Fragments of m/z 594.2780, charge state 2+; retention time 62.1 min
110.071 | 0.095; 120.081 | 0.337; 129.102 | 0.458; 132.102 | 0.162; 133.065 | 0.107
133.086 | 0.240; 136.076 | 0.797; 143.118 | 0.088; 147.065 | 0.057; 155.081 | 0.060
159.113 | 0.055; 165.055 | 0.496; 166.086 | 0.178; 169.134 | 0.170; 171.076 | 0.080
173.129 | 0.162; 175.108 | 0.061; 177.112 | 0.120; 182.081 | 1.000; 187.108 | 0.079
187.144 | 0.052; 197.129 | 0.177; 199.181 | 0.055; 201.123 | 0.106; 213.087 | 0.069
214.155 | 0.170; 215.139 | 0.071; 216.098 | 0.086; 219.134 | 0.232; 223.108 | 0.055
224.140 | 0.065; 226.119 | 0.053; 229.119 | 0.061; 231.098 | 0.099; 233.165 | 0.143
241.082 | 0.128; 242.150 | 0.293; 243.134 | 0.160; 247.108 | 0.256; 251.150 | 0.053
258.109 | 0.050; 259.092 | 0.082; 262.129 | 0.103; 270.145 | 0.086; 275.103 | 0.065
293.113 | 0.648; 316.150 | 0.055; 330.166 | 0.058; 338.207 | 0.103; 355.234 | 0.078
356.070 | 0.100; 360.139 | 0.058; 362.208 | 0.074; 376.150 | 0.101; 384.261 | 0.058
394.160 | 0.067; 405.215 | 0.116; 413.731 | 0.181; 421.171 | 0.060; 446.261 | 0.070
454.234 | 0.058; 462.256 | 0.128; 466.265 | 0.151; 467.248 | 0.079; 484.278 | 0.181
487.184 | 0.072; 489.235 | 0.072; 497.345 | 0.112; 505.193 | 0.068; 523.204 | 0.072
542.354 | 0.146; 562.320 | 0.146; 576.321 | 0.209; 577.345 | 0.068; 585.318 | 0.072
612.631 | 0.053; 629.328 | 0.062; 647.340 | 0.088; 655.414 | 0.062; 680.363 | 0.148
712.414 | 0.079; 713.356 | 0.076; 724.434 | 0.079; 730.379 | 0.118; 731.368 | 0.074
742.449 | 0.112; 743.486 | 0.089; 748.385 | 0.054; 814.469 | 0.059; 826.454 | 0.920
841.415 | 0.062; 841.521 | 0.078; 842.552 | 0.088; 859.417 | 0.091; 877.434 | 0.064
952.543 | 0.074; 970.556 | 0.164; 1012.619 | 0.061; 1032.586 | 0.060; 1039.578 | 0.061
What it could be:
- QIIEYTEEY, probability 0.99
Modifications: none
Precursor error: +1.7 ppm
Explained intensity: 32%
Cleavages seen: 7 of 8
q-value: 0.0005
Protein: Cytochrome P450 4V2 (CYP4V2, Q6ZWL3)
Precursor neutral mass: 1186.541 Da
Residues whose order the peaks leave open: Q1-I2
Peak identities: imm(Y) (136.076) | y1 (182.081) | a2 (214.155) | b2-H2O (224.140) | b2 (242.150) | y2-H2O (293.113) | b3-NH3 (338.207) | b3 (355.234) | internal TEE (360.139) | internal EYT-H2O (376.150) | internal EYT (394.160) | b4-H2O (466.265) | b4-NH3 (467.248) | b4 (484.278) | y4-H2O (523.204) | b5-H2O (629.328) | b5 (647.340) | b6-H2O (730.379) | b6-NH3 (731.368) | b6 (748.385) | b7-H2O (859.417) | b7 (877.434)

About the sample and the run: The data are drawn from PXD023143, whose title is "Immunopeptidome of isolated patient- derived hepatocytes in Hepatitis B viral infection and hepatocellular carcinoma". The sample analysed here came from Homo sapiens. The sample: extract: HLA-I bound peptides (immunoprecipitation). There was no protease digestion in this experiment. The mass spectrometer used was Orbitrap Fusion Lumos, with HCD as the fragmentation method.